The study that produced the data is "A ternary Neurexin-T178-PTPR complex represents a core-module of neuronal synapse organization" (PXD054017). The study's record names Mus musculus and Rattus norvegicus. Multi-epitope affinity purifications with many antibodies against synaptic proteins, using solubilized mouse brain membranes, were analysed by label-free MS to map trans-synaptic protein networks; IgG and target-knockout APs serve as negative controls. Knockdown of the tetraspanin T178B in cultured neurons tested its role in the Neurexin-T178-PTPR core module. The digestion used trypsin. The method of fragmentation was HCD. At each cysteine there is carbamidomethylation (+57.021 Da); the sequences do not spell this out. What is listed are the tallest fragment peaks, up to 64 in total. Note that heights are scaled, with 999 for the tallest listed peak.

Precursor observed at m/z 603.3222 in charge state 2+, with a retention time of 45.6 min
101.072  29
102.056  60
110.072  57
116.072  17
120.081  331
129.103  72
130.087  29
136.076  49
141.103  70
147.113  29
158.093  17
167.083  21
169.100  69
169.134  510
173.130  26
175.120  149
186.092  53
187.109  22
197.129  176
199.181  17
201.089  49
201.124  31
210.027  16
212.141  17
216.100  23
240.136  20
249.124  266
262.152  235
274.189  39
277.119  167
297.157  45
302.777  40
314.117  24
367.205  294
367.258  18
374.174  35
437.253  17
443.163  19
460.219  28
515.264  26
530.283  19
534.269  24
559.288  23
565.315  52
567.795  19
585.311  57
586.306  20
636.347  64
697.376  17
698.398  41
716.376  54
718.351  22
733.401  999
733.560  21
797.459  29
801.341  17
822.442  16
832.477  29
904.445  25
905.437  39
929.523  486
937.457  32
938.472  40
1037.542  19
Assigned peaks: 175.120 y1 +R, 274.189 y2 +V, 437.253 y3 +Y, 565.315 y4 +Q, 636.347 y5 +A, 733.401 y6 +P, 367.205 y6(2+), 832.477 y7 +V, 929.523 y8 +P, 277.119 b2 +FE, 374.174 b3 +P, 158.093 y1-17, 716.376 y6-17, 249.124 a2, 141.103 PA-28 internal, 169.100 PA internal, 169.134 PV-28 internal, 197.129 PV internal, 297.157 PAQ internal, 460.219 PAQY internal, 559.288 PAQYV internal, 101.072 immonium Q, 102.056 immonium E, 120.081 immonium F, 136.076 immonium Y
Peptide: FEPVPAQYVR
Posterior probability: 99%
Formula: C57H84N14O15; Calculated monoisotopic mass: 1204.6241 Da; Mass error: +4.8 ppm; Cleavages seen: 8 of 9; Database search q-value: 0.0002; Protein match: Neuropilin-2 (Nrp2, O35276); Observed mass: 1204.630 Da; Residues the ladder does not order: F1-E2